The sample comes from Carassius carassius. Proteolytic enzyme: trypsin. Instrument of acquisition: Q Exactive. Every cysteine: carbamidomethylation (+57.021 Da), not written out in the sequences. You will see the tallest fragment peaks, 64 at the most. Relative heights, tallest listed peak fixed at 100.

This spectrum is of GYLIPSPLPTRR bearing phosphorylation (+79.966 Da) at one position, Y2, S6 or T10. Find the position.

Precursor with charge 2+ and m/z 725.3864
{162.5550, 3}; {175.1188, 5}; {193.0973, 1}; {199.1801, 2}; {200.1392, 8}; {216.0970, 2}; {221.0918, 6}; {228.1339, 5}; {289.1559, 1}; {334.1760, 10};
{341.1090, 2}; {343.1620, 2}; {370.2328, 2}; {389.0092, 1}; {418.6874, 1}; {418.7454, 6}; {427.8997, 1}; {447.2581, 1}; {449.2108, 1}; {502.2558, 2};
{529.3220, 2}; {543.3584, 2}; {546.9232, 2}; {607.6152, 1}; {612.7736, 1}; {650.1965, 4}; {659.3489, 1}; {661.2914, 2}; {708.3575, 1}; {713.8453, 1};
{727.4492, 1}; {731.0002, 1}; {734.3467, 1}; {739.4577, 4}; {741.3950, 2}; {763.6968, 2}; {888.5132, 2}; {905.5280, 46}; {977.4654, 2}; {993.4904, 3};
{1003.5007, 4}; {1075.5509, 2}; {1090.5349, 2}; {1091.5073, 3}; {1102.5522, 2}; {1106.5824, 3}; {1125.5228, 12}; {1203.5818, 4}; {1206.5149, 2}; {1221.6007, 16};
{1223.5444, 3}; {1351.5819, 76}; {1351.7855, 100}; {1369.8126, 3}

The modification lies on S6, hence GYLIPS[Phospho]PLPTRR. Take b2 at 221.0918, b3 at 334.1760 and y8 at 1003.5007: this evidence fits S6 and not Y2. There is a fit between y6 2+ at 370.2328, y4 at 529.3220 and y6 at 739.4577 and S6, and none between y6 2+ at 370.2328, y4 at 529.3220 and y6 at 739.4577 and T10.

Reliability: 0.98
Interpreted peaks:
* 175.1188 = y1
* 193.0973 = a2
* 221.0918 = b2
* 334.1760 = b3
* 370.2328 = y6 2+
* 447.2581 = b4
* 502.2558 = y8 2+
* 529.3220 = y4
* 739.4577 = y6
* 905.5280 = y8-H3PO4
* 1003.5007 = y8